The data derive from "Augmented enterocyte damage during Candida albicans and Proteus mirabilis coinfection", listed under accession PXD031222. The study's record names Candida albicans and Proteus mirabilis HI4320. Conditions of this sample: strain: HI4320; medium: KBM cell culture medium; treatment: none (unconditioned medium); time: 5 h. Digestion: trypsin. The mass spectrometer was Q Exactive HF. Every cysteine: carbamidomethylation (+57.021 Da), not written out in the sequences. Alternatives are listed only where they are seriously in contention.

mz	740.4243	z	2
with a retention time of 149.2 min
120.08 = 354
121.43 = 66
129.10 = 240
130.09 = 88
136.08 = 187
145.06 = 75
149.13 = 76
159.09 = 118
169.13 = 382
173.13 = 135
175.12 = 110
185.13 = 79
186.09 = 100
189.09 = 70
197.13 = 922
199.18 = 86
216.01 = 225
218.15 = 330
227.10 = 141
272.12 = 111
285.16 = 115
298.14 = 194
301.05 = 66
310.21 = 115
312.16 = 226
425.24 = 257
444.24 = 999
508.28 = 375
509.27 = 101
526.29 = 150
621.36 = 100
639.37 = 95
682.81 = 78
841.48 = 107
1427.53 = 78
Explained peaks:
  129.10 y1-H2O
  130.09 y1-NH3
  169.13 a2
  186.09 int. NA
  197.13 b2
  218.15 y2
  227.10 int. PE
  285.16 int. NAV
  298.14 int. PEA
  310.21 b3
  425.24 b4
  444.24 y4
  508.28 b5-H2O
  526.29 b5
  621.36 b6-H2O
  639.37 b6
  841.48 y8
Hits:
1) [Delta:H(2)C(2)]-LGIDTLINAVPEAK | 90%
Modifications: an acetaldehyde adduct on the N-terminus
Theoretical neutral mass: 1478.8344 Da
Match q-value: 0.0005
From protein: asparaginase (ansB, B4EVA1)
Position in protein: 50-63
Observed mass: 1478.834 Da
Residues the ladder does not order: L1-G2, I7-V10, P11-E12, A13-K14